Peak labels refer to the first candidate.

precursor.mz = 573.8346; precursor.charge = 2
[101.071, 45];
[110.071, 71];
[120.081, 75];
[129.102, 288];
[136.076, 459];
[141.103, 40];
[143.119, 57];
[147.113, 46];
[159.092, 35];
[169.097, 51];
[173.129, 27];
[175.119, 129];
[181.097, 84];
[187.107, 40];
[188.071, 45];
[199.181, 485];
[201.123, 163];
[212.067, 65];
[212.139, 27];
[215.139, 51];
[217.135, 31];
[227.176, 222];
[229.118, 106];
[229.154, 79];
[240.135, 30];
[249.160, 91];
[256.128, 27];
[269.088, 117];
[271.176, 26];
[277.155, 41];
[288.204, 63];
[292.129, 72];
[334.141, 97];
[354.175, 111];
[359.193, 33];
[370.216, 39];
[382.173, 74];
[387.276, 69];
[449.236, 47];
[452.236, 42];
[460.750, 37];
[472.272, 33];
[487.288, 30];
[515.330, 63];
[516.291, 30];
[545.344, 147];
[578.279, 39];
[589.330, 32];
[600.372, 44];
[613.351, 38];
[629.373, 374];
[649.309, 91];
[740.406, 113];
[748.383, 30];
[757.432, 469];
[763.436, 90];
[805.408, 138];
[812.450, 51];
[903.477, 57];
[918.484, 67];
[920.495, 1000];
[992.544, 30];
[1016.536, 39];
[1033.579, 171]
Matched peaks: 920.495 -> y7, 199.181 -> a2, 757.432 -> y6, 136.076 -> immonium Y, 629.373 -> y5, 227.176 -> b2, 1033.579 -> y8, 175.119 -> y1, 740.406 -> y6-NH3, 249.160 -> int(LY-CO), 292.129 -> int(YQ), 387.276 -> y3, 515.330 -> y4, 288.204 -> y2, 903.477 -> y7-NH3, 101.071 -> immonium Q, 452.236 -> y7-NH3^2, 277.155 -> int(LY), 460.750 -> y7^2, 271.176 -> y2-NH3
Potential peptides:
1. LLYQNQVLR | confident, 99%
Mods: none
Explained intensity: 58%
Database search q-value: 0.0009
Protein: N-alpha-acetyltransferase 15, NatA auxiliary subunit (NAA15, Q9BXJ9)
Observed mass: 1145.655 Da
Cleavage: one end was not made by the enzyme
Order taken from the database: none

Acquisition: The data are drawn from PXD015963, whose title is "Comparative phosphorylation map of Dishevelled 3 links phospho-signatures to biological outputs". Organism: Homo sapiens. Sample conditions: strain: HEK293T; material: cells, anti-FLAG immunoprecipitate (DVL3 gel band); genotype: FLAG-DVL3 overexpression; treatment: CK2α co-expression; extract: unenriched digest. enzyme=trypsin. How were the spectra acquired? On LTQ Orbitrap Elite, using HCD.